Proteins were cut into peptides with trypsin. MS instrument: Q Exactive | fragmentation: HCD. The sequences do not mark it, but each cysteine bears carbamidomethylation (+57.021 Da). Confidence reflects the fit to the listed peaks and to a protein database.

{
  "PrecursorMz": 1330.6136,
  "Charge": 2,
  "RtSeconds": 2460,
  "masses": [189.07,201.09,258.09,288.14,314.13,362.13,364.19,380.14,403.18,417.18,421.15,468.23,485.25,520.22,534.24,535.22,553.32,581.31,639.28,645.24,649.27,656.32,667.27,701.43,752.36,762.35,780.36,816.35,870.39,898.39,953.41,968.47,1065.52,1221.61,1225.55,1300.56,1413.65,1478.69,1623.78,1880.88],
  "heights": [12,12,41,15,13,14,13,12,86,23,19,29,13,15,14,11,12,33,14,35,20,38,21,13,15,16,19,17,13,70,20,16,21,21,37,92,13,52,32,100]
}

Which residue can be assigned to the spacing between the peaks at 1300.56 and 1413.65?
The peaks are 113.09 apart, matching leucine or isoleucine (L/I) with residue mass 113.08.

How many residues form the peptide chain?
Residue count: 24.

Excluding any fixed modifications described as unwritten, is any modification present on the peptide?
Negative.

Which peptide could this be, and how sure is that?
- MGVESYLPCPLLPSYHCPGVPSEA (prob. 0.99)

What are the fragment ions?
[(189.07, "b2"), (201.09, "y2-H2O"), (258.09, "internal-PC"), (288.14, "b3"), (314.13, "internal-PSE"), (362.13, "internal-ESY-H2O"), (364.19, "internal-SYL"), (380.14, "internal-ESY"), (403.18, "y4"), (417.18, "b4"), (468.23, "internal-LPCP"), (534.24, "internal-YLPC"), (581.31, "internal-PCPLL"), (639.28, "a6"), (645.24, "internal-PSYHC"), (656.32, "y7"), (667.27, "b6"), (752.36, "a7"), (762.35, "b7-H2O"), (780.36, "b7"), (816.35, "y8"), (953.41, "y9"), (1300.56, "y12"), (1413.65, "y13"), (1623.78, "y15"), (1880.88, "y17")]

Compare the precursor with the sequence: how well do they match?
The m/z should be 1330.6133 in theory, so the error is +0.2 ppm.

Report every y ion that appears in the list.
y4, y7, y8, y9, y12, y13, y15 and y17.

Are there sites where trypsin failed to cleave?
No missed sites.